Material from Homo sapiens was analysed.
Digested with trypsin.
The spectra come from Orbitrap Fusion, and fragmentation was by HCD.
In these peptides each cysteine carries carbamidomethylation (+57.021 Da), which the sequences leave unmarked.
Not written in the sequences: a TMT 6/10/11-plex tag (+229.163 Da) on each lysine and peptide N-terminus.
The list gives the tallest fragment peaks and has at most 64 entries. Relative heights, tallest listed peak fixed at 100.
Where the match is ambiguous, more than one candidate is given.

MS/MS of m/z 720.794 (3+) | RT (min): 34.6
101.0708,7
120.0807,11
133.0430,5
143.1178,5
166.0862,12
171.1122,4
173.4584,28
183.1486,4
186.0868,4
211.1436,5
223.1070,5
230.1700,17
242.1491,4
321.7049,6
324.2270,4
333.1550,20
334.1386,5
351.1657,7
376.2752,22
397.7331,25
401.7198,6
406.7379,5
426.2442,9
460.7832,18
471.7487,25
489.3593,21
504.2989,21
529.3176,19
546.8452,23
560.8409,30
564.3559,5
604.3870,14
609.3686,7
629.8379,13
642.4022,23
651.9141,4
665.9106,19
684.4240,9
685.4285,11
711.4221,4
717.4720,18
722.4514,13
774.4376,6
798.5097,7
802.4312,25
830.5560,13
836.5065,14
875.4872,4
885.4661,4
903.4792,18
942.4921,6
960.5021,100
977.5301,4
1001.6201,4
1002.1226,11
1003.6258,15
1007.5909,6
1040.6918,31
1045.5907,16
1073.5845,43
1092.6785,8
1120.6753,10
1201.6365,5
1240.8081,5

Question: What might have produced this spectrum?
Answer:
#1 AFKDSIPLLLDLK - near certain, 99%

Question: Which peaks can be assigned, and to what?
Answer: y7 (1040.6918), b6++ (560.8409), y1 (376.2752), y2 (489.3593), b5++ (504.2989), b8++ (665.9106), y4 (717.4720), b4++ (460.7832), tag ion (230.1700), y3 (604.3870), b11++ (836.5065), b9++ (722.4514), y5 (830.5560), imm. F (120.0807), b6 (1120.6753), a6 (1092.6785), b7++ (609.3686), b5 (1007.5909), y9 (1240.8081), int. IPL (324.2270)